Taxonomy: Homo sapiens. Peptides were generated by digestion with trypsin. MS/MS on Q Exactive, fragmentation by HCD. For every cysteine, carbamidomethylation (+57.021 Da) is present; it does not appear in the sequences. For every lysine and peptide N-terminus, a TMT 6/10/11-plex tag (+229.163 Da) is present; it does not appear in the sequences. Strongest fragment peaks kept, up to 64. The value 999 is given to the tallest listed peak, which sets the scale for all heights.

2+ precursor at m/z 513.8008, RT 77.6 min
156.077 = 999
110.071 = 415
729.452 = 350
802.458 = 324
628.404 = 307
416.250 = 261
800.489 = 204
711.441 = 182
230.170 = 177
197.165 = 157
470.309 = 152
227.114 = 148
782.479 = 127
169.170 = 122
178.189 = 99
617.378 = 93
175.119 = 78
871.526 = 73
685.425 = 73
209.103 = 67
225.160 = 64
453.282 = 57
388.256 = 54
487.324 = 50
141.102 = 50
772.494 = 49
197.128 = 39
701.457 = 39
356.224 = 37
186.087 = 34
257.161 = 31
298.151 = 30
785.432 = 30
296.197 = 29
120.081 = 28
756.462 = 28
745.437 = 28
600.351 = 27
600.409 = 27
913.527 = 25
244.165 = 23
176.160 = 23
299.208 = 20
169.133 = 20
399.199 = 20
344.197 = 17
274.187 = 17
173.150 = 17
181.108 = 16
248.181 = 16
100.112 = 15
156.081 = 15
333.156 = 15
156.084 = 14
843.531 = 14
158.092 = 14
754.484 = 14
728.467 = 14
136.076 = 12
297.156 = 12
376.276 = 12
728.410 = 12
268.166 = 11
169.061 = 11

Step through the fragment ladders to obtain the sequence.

Precursor m/z 513.8008 at 2+ works out to 1025.587 Da neutral mass.

Series: y; read from: C-terminus; start: water plus a proton (19.018):
y1 156.077: +137.059 = H
y2 227.114: +71.037 = A
y3 298.151: +71.037 = A
y4 399.199: +101.048 = T
Gap between the last y ion and the whole peptide (MH+): 627.40 = residues left unassigned

Starting from a proton (1.007), the b series reads from the N-terminus:
b1 416.250: +415.243 = W with the terminal +229.16
b3 628.404: +212.154 = a gap (could be L/I + V, in either order)
b4 729.452: +101.048 = T
b5 800.489: +71.037 = A
b6 871.526: +71.037 = A
(MH+ - H2O) less the final b ion: 137.06 = H

Sequence with mass gaps: W[212.154 Da]TAAH.

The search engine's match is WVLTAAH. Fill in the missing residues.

- VL: calculated 212.152, observed 212.154
Its calculated mass is 1025.586 Da, and the precursor gives 1025.587.

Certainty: high
Fragment assignments: 156.077 [y(1)], 227.114 [y(2)], 298.151 [y(3)], 399.199 [y(4)], 416.250 [b(1)], 628.404 [b(3)], 729.452 [b(4)], 800.489 [b(5)], 871.526 [b(6)], 209.103 [y(2)-H2O], 711.441 [b(4)-H2O], 782.479 [b(5)-H2O], 388.256 [a(1)], 487.324 [a(2)], 600.409 [a(3)], 701.457 [a(4)], 772.494 [a(5)], 843.531 [a(6)], 110.071 [imm(H)], 230.170 [tag ion]